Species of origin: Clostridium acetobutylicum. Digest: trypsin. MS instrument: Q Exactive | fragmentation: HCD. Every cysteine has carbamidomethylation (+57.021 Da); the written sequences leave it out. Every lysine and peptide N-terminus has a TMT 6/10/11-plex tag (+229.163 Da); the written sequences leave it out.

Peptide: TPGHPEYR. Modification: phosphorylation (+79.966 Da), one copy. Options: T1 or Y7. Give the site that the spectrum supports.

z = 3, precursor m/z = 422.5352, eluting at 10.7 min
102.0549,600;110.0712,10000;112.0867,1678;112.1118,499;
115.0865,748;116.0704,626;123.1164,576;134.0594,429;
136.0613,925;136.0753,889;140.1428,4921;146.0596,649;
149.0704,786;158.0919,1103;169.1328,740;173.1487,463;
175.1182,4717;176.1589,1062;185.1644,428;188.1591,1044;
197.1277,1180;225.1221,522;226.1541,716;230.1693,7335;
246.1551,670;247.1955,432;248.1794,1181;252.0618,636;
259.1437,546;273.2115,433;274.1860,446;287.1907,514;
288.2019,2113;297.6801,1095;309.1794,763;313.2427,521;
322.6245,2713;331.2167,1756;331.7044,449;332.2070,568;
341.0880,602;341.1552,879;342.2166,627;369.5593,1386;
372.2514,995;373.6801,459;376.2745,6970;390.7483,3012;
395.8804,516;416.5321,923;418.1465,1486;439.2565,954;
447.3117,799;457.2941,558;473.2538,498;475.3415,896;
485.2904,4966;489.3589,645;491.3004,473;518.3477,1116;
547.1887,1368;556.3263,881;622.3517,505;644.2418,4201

The modified residue is Y7: TPGHPEY[Phospho]R. Placement on Y7 fits y4++ at 322.6245, b3 at 485.2904 and y4 at 644.2418; placement on T1 does not.

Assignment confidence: firm
Annotation:
175.1182 y1
418.1465 y2
547.1887 y3
644.2418 y4
322.6245 y4++
331.2167 b1
485.2904 b3
622.3517 b4
158.0919 y1-NH3
457.2941 a3
416.5321 prec-H2O+++
102.0549 Imm-E
110.0712 Imm-H
112.0867 Imm-R-NH3
136.0753 Imm-Y
230.1693 cleaved tag